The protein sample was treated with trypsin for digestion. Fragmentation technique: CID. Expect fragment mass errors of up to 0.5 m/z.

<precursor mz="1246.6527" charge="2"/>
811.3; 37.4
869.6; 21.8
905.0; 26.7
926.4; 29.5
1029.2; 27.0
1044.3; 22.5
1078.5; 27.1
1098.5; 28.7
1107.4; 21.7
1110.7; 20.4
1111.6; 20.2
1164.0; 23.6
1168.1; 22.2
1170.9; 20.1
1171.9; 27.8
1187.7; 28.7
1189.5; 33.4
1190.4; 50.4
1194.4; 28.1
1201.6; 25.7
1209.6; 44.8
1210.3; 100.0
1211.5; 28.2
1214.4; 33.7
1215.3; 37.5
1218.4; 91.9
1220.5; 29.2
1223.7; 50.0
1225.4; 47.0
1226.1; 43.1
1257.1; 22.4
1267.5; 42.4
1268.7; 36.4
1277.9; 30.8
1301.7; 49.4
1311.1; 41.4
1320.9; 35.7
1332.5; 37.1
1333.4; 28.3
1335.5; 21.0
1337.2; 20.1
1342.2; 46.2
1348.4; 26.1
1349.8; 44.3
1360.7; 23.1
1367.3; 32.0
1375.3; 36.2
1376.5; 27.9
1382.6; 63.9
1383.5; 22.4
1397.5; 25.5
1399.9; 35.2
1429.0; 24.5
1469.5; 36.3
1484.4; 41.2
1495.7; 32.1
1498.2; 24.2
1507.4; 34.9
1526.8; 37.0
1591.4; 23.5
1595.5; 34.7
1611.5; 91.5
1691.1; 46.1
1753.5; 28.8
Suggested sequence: SEVELVQIVIDGVNYLVDCEKK (confidence 0.40)
Ions assigned: 1210.3 y10, 1267.5 y11, 1382.6 y12, 1110.7 b10, 1225.4 b11, 1495.7 y13 or b14, 1268.7 y11 isotope, 1383.5 y12 isotope